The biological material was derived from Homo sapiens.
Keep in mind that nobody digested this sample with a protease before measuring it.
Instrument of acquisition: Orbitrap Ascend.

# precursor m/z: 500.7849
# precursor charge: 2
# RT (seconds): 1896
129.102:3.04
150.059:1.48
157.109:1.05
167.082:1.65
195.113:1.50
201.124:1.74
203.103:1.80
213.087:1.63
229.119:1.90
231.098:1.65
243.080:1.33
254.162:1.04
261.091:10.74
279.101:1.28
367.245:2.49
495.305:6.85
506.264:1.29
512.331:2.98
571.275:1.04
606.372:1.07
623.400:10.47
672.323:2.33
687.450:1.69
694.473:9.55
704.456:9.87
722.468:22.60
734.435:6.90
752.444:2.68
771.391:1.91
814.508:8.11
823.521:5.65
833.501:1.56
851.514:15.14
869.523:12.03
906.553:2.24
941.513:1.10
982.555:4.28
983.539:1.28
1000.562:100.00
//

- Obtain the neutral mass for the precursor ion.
  From (m/z − 1.00728) × 2 we get 999.555 Da.

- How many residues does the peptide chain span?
  It has 8 residues.

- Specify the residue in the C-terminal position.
  Residue: methionine (M).

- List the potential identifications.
  RPIQKVEM
Estimated probability: 99%

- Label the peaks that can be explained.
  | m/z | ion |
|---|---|
| 1000.562 | parent |
| 722.468 | b6 |
| 851.514 | b7 |
| 261.091 | y2-H2O |
| 623.400 | b5 |
| 704.456 | b6-H2O |
| 694.473 | a6 |
| 495.305 | b4 |
| 823.521 | a7 |
| 367.245 | b3 |
| 833.501 | b7-H2O |
| 150.059 | y1 |
| 506.264 | y4 |
| 279.101 | y2 |
| 606.372 | b5-NH3 |
| 254.162 | b2 |

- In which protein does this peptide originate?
  Translocon-associated protein subunit alpha (SSR1, P43307), residues 236 to 243.

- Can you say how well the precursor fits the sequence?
  A theoretical m/z of 500.7840 puts the error at +1.7 ppm.

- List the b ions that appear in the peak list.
  b2, b3, b4, b5, b6 and b7.